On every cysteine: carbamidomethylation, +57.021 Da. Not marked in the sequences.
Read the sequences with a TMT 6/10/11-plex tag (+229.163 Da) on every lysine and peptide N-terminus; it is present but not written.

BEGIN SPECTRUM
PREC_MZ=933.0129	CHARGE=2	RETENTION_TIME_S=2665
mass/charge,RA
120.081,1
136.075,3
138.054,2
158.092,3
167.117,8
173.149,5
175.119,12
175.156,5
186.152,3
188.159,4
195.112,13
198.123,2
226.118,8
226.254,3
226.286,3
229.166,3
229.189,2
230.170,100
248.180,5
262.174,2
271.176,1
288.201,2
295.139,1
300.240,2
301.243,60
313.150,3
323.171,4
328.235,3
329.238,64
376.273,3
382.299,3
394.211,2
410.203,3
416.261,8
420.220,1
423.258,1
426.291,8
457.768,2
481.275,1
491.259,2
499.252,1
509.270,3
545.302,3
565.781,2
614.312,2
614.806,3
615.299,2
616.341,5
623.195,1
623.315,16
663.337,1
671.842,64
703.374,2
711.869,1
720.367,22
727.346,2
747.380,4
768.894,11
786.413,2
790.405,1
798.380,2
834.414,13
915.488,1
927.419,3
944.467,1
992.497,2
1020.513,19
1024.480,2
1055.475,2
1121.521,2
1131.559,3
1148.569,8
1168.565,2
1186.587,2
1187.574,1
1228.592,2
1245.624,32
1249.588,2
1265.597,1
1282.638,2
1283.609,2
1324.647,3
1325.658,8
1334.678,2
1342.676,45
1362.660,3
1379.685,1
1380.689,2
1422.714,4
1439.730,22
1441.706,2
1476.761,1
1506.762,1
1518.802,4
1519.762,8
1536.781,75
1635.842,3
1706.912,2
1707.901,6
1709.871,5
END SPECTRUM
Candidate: VPPPPQSVSMAEQLR
Reliability: 99%
Alternatives: nothing close
Error: +1.8 ppm
Explained intensity: 83%
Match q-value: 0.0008
Protein: SHC-transforming protein 1 (SHC1, P29353)
Residues: 470-484
Protein's organism: Homo sapiens
Neutral mass: 1864.011 Da
Residues whose order the peaks leave open: S7-V8
Matched peaks: 158.09 (y_1-NH3), 167.12 (internal-PP-CO), 175.12 (y_1), 195.11 (internal-PP), 198.12 (internal-PQ-CO), 226.12 (internal-PQ), 230.17 (intact tag), 271.18 (y_2-NH3), 288.20 (y_2), 295.14 (internal-PQS-H2O), 301.24 (a_1), 313.15 (internal-PQS), 323.17 (internal-PPQ), 329.24 (b_1), 410.20 (internal-PPQS), 416.26 (y_3), 420.22 (internal-PPPQ), 426.29 (b_2), 499.25 (internal-PQSVS), 509.27 (internal-PPQSV), 545.30 (y_4), 565.78 (y_10-H2O(2+)), 614.31 (y_11-H2O(2+)), 614.81 (y_11-NH3(2+)), 616.34 (y_5), 623.32 (y_11(2+)), 671.84 (y_12(2+)), 720.37 (y_13(2+)), 747.38 (y_6), 768.89 (y_14(2+)), 834.41 (y_7), 1020.51 (y_9), 1148.57 (y_10), 1228.59 (y_11-NH3), 1245.62 (y_11), 1325.66 (y_12-NH3), 1342.68 (y_12), 1422.71 (y_13-NH3), 1439.73 (y_13), 1519.76 (y_14-NH3), 1536.78 (y_14)

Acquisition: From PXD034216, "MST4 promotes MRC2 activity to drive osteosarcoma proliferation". This sample is of Homo sapiens origin. Recorded for this sample: strain: SaOS-2; material: osteosarcoma cells; tmt mix: MST4 overexpression and empty vector control, three replicates each. Proteins were digested with trypsin. Run on Orbitrap Fusion, fragmented with HCD.